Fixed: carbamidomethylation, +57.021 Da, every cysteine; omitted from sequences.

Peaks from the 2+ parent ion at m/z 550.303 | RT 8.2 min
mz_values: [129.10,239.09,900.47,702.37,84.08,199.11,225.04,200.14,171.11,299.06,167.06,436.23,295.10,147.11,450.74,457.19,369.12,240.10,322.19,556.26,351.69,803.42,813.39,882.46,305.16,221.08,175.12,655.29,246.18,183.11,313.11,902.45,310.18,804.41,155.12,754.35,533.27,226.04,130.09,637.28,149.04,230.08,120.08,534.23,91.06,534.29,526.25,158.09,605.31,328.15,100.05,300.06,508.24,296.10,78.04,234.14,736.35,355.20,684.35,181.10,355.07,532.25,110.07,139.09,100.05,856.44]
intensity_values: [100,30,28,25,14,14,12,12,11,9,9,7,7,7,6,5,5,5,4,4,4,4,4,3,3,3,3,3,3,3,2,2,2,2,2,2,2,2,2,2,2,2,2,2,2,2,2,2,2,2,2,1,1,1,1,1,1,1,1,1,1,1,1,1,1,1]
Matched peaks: {"147.11": "y1 +K", "246.18": "y2 +V", "605.31": "y5 +TEE", "702.37": "y6 +P", "351.69": "y6²⁺", "803.42": "y7 +T", "900.47": "y8 +P", "450.74": "y8²⁺", "200.14": "b2 +AK", "129.10": "y1-H2O", "130.09": "y1-NH3", "684.35": "y6-H2O", "882.46": "y8-H2O", "183.11": "b2-NH3", "328.15": "internal-PTE", "457.19": "internal-PTEE", "526.25": "internal-PTPTE", "556.26": "internal-PTEEV", "655.29": "internal-PTPTEE", "84.08": "immonium K-NH3"}
Suggested sequence: AKPTPTEEVK
Assignment confidence: 99%
Modifications: none | Formula: C48H82N12O17 | Bonds covered: 6 of 9

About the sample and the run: Proteins were digested with trypsin. Fragmentation mode: HCD.